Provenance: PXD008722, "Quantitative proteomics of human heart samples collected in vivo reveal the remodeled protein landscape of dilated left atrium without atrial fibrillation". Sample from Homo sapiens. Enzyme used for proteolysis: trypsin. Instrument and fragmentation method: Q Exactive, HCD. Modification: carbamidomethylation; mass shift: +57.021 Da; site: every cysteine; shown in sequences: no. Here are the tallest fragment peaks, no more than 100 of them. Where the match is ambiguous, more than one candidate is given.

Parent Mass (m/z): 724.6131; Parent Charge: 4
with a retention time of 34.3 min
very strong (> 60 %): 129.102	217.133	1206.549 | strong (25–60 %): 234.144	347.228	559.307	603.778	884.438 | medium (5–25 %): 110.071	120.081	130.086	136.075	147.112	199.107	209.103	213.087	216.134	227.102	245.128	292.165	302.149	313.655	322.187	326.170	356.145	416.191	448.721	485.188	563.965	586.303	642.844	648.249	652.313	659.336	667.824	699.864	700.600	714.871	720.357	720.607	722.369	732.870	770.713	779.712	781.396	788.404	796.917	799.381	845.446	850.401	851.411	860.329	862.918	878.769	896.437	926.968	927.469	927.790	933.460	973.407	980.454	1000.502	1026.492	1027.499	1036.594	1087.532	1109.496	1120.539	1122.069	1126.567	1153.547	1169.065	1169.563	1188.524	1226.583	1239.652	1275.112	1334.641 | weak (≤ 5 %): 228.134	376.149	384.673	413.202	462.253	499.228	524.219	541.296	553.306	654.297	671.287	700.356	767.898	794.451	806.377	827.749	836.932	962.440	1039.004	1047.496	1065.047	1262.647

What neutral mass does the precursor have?
By the relation M = (m/z − 1.00728) × 4, M is 2894.423 Da.

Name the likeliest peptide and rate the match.
PFGNTHNKFKLNYKPEEEYPDLSK, 0.99

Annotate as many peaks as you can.
  147.112 y1
  234.144 y2
  347.228 y3
  462.253 y4
  559.307 y5
  722.369 y6
  851.411 y7
  980.454 y8
  1109.496 y9
  1206.549 y10
  603.778 y10++
  1334.641 y11
  667.824 y11++
  806.377 y13++
  862.918 y14++
  926.968 y15++
  1000.502 y16++
  884.438 y22+++
  933.460 y23+++
  245.128 b2
  302.149 b3
  416.191 b4
  654.297 b6
  384.673 b7++
  896.437 b8
  448.721 b8++
  586.303 b10++
  642.844 b11++
  699.864 b12++
  781.396 b13++
  845.446 b14++
  563.965 b14+++
  1087.532 b18++
  1169.065 b19++
  779.712 b19+++
  1275.112 b21++
  850.401 b21+++
  129.102 y1-H2O
  130.086 y1-NH3
  216.134 y2-H2O
  541.296 y5-H2O
  962.440 y8-H2O
  499.228 b5-H2O
  836.932 b14-NH3++
  217.133 a2
  720.357 parent-NH3++++
  199.107 int(PE-CO)
  213.087 int(PD)
  227.102 int(PE)
  228.134 int(LN)
  292.165 int(YK)
  326.170 int(PDL)
  356.145 int(PEE)
  376.149 int(YPD)
  413.202 int(PDLS)
  485.188 int(PEEE)
  648.249 int(PEEEY)
  110.071 imm H
  120.081 imm F
  136.075 imm Y
  720.607 parent-NH3++++ isotope
  927.469 y15++ isotope
  1169.563 b19++ isotope

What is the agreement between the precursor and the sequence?
The error is -0.2 ppm, given a calculated m/z of 724.6133.

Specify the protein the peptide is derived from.
Creatine kinase M-type (CKM, P06732), residues 2 to 25.

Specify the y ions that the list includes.
y1, y2, y3, y4, y5, y6, y7, y8, y9, y10, y11, y13, y14, y15, y16, y22 and y23.